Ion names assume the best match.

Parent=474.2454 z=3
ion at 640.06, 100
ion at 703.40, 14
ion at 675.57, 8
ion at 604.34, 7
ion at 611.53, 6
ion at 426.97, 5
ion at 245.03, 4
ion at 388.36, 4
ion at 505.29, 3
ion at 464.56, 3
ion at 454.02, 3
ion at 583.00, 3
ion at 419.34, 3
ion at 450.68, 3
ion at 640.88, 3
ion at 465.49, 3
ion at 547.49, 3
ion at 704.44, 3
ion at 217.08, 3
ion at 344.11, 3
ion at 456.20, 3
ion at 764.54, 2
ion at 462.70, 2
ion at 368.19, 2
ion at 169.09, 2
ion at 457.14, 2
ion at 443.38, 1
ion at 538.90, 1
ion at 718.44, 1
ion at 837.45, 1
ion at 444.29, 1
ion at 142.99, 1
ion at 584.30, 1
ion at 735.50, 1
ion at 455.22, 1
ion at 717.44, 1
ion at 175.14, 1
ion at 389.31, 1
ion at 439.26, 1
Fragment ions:
  837.45 y7
  419.34 y7^2+
  547.49 y9^2+ +QK
  583.00 y10^2+ +A
  611.53 y11^2+ +G
  640.06 y12^2+ +G
  675.57 y13^2+ +A
  456.20 b6
  584.30 b7 +K
Sequence: AAGGAQKPLMDYAK - confident
Monoisotopic mass: 1419.7180 Da; Precursor error: -2.6 ppm; Matched intensity: 60%; Cleavages seen: 7 of 13; Neutral mass: 1419.714 Da

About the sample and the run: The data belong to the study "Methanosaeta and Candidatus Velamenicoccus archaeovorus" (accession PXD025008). Recorded for this sample: run type: fraction series; organism: Methanosaeta and Candidatus Velamenicoccus archaeovorus (enrichment culture); material: cells; medium: methanogenic medium with limonene as carbon source; fraction: gel slice 10. Protease for the digest: trypsin. Setup: LTQ Orbitrap Velos, CID. Fragment tolerance: 0.5 m/z.